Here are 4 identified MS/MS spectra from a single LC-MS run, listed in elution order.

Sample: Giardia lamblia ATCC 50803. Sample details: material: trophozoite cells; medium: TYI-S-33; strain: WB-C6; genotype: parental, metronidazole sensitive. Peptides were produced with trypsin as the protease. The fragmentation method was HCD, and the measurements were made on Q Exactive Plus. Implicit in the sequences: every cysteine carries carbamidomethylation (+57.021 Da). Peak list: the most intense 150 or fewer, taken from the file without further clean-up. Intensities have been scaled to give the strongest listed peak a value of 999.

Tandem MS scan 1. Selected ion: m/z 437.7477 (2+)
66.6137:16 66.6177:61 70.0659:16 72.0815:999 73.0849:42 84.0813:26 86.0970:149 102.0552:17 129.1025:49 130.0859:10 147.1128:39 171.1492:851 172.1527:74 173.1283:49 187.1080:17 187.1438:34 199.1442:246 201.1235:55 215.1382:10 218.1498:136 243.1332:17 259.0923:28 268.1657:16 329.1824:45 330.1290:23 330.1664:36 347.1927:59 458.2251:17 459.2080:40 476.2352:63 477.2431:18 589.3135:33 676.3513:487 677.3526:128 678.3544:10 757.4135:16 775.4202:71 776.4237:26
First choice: VVSLEEAK
Chance of being right: 0.99
Lower-ranked matches: nothing close
Formula: C38H67N9O14; Error: +0.1 ppm; Species: Giardia intestinalis; Precursor neutral mass: 873.481 Da
Peaks accounted for: 72.0815 imm. V; 73.0849 imm. V iso1; 84.0813 imm. K-NH3; 86.0970 imm. L/I; 102.0552 imm. E; 129.1025 y1-H2O; 130.0859 y1-NH3; 147.1128 y1; 171.1492 a2; 172.1527 a2 iso1; 187.1080 VS internal; 199.1442 b2; 201.1235 y2-NH3; 215.1382 LE-CO internal; 218.1498 y2; 243.1332 LE internal; 259.0923 EE internal; 268.1657 b3-H2O; 329.1824 y3-H2O; 330.1290 EEA internal; 330.1664 y3-NH3; 347.1927 y3; 458.2251 y4-H2O; 459.2080 y4-NH3; 476.2352 y4; 477.2431 y4 iso1; 589.3135 y5; 676.3513 y6; 677.3526 y6 iso1; 678.3544 y6 iso2; 757.4135 y7-H2O; 775.4202 y7; 776.4237 y7 iso1

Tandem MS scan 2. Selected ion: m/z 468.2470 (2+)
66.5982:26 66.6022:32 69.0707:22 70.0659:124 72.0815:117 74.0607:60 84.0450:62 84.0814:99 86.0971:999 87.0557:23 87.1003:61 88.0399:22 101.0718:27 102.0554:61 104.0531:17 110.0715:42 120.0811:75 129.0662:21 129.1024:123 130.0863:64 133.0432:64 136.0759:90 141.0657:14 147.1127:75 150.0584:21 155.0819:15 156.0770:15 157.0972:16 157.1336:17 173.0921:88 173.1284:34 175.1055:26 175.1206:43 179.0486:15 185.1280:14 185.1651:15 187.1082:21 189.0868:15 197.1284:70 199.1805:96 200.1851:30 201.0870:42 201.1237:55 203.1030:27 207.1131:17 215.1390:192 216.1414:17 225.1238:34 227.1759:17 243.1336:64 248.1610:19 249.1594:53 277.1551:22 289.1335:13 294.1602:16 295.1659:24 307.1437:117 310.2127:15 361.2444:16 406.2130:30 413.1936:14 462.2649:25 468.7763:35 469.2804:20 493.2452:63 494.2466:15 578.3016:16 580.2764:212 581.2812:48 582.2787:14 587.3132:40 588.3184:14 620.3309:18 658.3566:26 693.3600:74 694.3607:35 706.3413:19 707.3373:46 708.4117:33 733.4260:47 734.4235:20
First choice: ELISSVCK
Chance of being right: 0.99
Lower-ranked matches: nothing close
Formula: C39H70N10O14S; Error: +0.1 ppm; Species: Giardia intestinalis; Precursor neutral mass: 934.479 Da
Peaks accounted for: 72.0815 imm. V; 84.0450 imm. E-H2O; 84.0814 imm. K-NH3; 86.0971 imm. L/I; 87.1003 imm. L/I iso1; 102.0554 a1; 129.1024 y1-H2O; 130.0863 y1-NH3; 133.0432 imm. C(cam); 147.1127 y1; 173.1284 IS-CO internal; 187.1082 SV internal; 199.1805 LI-CO internal; 200.1851 LI-CO internal iso1; 201.1237 IS internal; 215.1390 a2; 216.1414 a2 iso1; 225.1238 b2-H2O; 227.1759 LI internal; 243.1336 b2; 289.1335 y2-H2O; 307.1437 y2; 406.2130 y3; 493.2452 y4; 494.2466 y4 iso1; 580.2764 y5; 581.2812 y5 iso1; 693.3600 y6; 694.3607 y6 iso1

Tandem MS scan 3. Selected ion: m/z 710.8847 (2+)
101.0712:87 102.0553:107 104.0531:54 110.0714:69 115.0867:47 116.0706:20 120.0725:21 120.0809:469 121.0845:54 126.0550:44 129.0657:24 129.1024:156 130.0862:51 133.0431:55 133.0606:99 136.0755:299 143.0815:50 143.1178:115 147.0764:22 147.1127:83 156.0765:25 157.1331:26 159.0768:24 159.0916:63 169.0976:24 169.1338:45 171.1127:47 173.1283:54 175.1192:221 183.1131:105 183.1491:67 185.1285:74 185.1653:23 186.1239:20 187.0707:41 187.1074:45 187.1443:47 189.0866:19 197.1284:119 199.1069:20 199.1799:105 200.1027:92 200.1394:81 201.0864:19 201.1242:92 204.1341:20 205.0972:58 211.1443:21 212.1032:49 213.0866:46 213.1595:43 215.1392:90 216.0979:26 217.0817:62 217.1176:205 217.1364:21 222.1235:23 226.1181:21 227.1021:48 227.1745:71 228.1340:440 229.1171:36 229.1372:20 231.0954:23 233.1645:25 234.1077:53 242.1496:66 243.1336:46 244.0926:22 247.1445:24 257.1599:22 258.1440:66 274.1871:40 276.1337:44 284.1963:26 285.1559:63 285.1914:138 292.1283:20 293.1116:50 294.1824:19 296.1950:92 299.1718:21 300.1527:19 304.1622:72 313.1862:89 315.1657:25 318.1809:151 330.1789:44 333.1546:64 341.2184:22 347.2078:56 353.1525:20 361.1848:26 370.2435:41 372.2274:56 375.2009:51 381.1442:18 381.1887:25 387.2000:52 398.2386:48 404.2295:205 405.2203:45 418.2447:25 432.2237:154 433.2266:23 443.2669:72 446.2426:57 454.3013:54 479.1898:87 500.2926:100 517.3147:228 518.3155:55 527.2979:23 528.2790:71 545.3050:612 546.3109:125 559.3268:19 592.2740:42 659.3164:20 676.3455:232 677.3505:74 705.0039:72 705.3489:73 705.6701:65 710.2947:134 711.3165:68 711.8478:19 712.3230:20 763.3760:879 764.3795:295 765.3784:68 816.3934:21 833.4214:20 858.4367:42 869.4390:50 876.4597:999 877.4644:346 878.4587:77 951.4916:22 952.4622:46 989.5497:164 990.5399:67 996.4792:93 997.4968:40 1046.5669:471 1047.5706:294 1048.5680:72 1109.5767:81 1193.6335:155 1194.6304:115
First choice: AGVFGIISMPSSVR
Chance of being right: 0.99
Lower-ranked matches: nothing close
Formula: C63H105N17O18S; Error: +0.3 ppm; Species: Giardia intestinalis; Precursor neutral mass: 1419.755 Da
Peaks accounted for: 101.0712 a2; 104.0531 imm. M; 120.0809 imm. F; 121.0845 imm. F iso1; 129.0657 b2; 143.1178 GI-CO internal; 169.0976 SV-H2O internal; 171.1127 GI internal; 173.1283 IS-CO internal; 175.1192 y1; 183.1131 IS-H2O internal; 187.1074 SV internal; 199.1799 II-CO internal; 200.1394 a3; 201.1242 IS internal; 205.0972 FG internal; 227.1745 II internal; 228.1340 b3; 229.1372 b3 iso1; 247.1445 VF internal; 257.1599 y2-NH3; 274.1871 y2; 284.1963 GII internal; 318.1809 FGI internal; 347.2078 a4; 361.1848 GVFG internal; 375.2009 b4; 404.2295 a5; 432.2237 b5; 433.2266 b5 iso1; 517.3147 a6; 518.3155 a6 iso1; 527.2979 b6-H2O; 528.2790 y5-NH3; 545.3050 b6; 546.3109 b6 iso1; 659.3164 y6-NH3; 676.3455 y6; 677.3505 y6 iso1; 763.3760 y7; 764.3795 y7 iso1; 765.3784 y7 iso2; 876.4597 b9; 877.4644 b9 iso1; 989.5497 y9; 1046.5669 y10; 1047.5706 y10 iso1; 1048.5680 y10 iso2; 1193.6335 y11; 1194.6304 y11 iso1

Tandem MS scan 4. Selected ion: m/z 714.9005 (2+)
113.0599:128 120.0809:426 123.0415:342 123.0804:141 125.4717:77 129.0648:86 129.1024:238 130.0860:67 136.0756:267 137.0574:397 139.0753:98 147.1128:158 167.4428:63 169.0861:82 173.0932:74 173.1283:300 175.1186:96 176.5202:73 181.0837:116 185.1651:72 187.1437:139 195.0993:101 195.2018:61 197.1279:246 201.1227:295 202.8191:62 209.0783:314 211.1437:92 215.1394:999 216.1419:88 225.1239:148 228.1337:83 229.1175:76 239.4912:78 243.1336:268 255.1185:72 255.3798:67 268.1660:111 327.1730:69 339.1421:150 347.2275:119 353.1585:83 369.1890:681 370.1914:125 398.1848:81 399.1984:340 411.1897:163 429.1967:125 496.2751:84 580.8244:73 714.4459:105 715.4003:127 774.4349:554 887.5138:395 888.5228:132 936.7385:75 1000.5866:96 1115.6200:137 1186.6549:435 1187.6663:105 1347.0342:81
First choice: EIADLLDQLASLK
Chance of being right: 0.99
Lower-ranked matches: nothing close
Formula: C63H109N15O22; Error: -0.5 ppm; Species: Giardia intestinalis; Precursor neutral mass: 1427.786 Da
Peaks accounted for: 129.1024 y1-H2O; 130.0860 y1-NH3; 147.1128 y1; 215.1394 a2; 216.1419 a2 iso1; 225.1239 b2-H2O; 243.1336 b2; 347.2275 y3; 411.1897 b4-H2O; 429.1967 b4; 774.4349 y7; 887.5138 y8; 888.5228 y8 iso1; 1000.5866 y9; 1115.6200 y10; 1186.6549 y11; 1187.6663 y11 iso1